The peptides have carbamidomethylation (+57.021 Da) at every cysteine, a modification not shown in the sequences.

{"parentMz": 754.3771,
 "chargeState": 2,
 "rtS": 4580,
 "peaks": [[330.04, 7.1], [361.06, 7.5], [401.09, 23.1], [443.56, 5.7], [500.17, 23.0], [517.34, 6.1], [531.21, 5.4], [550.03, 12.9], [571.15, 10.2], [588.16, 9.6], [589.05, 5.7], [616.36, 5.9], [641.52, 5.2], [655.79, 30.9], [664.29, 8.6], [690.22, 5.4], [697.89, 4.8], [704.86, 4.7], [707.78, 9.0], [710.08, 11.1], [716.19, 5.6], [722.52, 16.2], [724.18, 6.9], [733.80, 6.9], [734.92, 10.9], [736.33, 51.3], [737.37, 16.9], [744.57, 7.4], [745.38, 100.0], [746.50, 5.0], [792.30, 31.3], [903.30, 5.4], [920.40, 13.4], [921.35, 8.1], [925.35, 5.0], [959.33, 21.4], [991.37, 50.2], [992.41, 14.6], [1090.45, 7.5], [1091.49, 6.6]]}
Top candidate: QM(+15.99)AAVAQGFGGIWR, 0.99
Mods: oxidation on M2
Formula: C67H102N20O18S
Error: -0.3 ppm
Share of listed intensity explained: 59%
Bonds covered: 7 of 13
Protein: Putative NAD(P)H nitroreductase YdjA (ydjA, P0ACY2)
Residues: 119-132
Species: Escherichia coli
Ion assignments:
330.04: b3-NH3
361.06: y2
401.09: b4-NH3
500.17: b5-NH3
531.21: y4
571.15: b6-NH3 or y5-NH3
588.16: b6 or y5
690.22: y13^2
716.19: b7
745.38: p-H2O^2
792.30: y7
920.40: y8
921.35: y8 13C
959.33: b10-H2O
991.37: y9
992.41: y9 13C
1090.45: y10
1091.49: y10 13C

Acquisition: Taxonomy: Escherichia coli. Sample details: method: C18 nanoLC, Orbitrap Fusion Lumos, positive mode, DDA CID. Protease used: trypsin. Acquired with CID fragmentation. Low-resolution MS/MS; allow 0.5 m/z on fragment masses.